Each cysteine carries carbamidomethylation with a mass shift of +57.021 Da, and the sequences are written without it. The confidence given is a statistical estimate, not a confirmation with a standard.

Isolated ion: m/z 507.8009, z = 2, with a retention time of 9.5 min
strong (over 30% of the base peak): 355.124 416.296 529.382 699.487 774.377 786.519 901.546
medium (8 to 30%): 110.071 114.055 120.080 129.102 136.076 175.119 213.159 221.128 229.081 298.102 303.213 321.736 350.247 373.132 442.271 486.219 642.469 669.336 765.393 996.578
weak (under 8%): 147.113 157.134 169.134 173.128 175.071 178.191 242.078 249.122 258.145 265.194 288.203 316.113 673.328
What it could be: {"[+42.0106]-ADSGLLLKR": "99%"}
Formula: C44H79N13O14; Calculated monoisotopic mass: 1013.5869 Da; Precursor mass error: +0.3 ppm; Cleavages seen: 8 of 8; Order not fixed by the main ion series: none
Fragment assignments:
ion	m/z
b1	114.06
y1	175.12
b2	229.08
internal-SGL	258.15
y4 2+	265.19
b3-H2O	298.10
y2	303.21
b3	316.11
y5 2+	321.74
y6 2+	350.25
b4-H2O	355.12
b4	373.13
y3	416.30
y8-H2O 2+	442.27
b5	486.22
y4	529.38
y5	642.47
y6	699.49
y7	786.52
y8	901.55

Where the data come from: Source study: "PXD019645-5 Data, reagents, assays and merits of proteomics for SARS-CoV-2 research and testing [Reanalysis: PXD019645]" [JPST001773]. Digestion protease: trypsin. Tandem mass spectra were obtained on Orbitrap Fusion Lumos.